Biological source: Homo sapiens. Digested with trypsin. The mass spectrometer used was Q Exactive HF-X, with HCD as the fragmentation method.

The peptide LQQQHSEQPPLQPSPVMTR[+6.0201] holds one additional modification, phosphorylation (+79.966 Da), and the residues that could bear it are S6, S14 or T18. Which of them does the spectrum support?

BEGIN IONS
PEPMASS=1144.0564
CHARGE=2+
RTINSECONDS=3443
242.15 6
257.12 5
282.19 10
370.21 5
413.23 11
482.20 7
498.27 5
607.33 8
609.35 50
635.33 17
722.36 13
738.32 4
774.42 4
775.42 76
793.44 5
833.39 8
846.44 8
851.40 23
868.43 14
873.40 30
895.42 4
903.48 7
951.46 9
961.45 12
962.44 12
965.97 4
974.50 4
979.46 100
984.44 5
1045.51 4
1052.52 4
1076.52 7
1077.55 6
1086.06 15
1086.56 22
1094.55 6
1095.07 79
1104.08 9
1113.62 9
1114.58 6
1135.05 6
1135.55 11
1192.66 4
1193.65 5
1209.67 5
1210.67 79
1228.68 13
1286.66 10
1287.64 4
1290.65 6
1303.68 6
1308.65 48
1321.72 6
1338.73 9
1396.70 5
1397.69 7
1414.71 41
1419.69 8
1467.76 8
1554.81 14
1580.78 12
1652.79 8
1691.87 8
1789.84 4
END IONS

Localized to S14: LQQQHSEQPPLQPS[+79.9663]PVMTR[+6.0201]. For y2 at 282.19, y3 at 413.23 and y5 at 609.35, S14 gives a match and placement on T18 gives none. b8 at 979.46, y11 at 1308.65 and b12 at 1414.71 can be explained by S14 but not by S6.

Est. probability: 99%
Marked peaks:
- 242.15: b2
- 257.12: internal-QQ
- 282.19: y2
- 370.21: b3
- 413.23: y3
- 482.20: internal-QHSE
- 498.27: b4
- 607.33: a5
- 609.35: y5
- 635.33: b5
- 722.36: b6
- 775.42: y7-H3PO4
- 833.39: b7-H2O
- 846.44: y15-H3PO4²⁺
- 851.40: b7
- 873.40: y7
- 895.42: y15²⁺
- 903.48: y8-H3PO4
- 951.46: a8
- 961.45: b8-H2O
- 962.44: b8-NH3
- 974.50: y17-H3PO4²⁺
- 979.46: b8
- 984.44: y8-NH3
- 1076.52: b9
- 1095.07: parent-H3PO4²⁺
- 1113.62: y10-H3PO4
- 1135.05: parent-H2O²⁺
- 1135.55: parent-NH3²⁺
- 1210.67: y11-H3PO4
- 1286.66: b11
- 1290.65: y11-H2O
- 1308.65: y11
- 1338.73: y12-H3PO4
- 1396.70: b12-H2O
- 1397.69: b12-NH3
- 1414.71: b12
- 1419.69: y12-NH3
- 1467.76: y13-H3PO4
- 1554.81: y14-H3PO4
- 1580.78: b14-H3PO4
- 1652.79: y14
- 1691.87: y15-H3PO4
- 1789.84: y15